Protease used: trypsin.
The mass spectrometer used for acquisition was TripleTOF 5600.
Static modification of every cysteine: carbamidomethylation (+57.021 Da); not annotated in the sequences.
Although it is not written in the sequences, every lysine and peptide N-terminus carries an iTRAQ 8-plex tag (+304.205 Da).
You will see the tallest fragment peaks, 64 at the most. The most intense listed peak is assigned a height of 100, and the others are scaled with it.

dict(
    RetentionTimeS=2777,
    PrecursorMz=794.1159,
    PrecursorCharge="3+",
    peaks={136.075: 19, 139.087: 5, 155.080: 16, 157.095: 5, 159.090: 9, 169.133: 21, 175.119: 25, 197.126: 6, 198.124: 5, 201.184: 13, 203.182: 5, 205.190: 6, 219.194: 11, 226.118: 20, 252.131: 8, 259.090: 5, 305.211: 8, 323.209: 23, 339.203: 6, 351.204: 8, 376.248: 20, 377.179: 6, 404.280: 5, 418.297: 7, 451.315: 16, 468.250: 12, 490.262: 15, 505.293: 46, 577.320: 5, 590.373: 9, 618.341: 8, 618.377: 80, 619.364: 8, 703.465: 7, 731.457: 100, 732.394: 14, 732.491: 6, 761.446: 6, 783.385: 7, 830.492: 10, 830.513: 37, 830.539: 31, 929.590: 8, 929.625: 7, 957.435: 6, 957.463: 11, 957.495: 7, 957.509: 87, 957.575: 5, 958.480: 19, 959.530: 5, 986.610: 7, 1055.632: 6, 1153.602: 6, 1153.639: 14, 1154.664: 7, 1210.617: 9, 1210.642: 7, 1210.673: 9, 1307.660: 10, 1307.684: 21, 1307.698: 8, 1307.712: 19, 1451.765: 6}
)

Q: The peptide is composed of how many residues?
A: 20 residues.

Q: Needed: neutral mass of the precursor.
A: Multiplying (m/z − 1.00728) by 3 gives a neutral mass of 2379.326 Da.

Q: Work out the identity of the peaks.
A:
175.119  y1 +R
377.179  y3 +SD
490.262  y4 +L
732.394  y6 +LE
957.495  y8 +PQ
1153.639  y10 +PV
577.320  y10++
1210.642  y11 +G
1307.698  y12 +P
1451.765  y14 +GS
376.248  b1 +A
505.293  b2 +E
618.377  b3 +L
731.457  b4 +L
830.539  b5 +V
929.590  b6 +V
986.610  b7 +G
1055.632  b8-H2O
590.373  a3
703.465  a4
155.080  internal PG
198.124  internal PQ-CO
226.118  internal PQ
339.203  internal PQL
351.204  internal PGPV
468.250  internal PQLE
305.211  intact tag

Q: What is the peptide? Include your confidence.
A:
- AELLVVGSPGPVPQLELSDR (confidence 99%)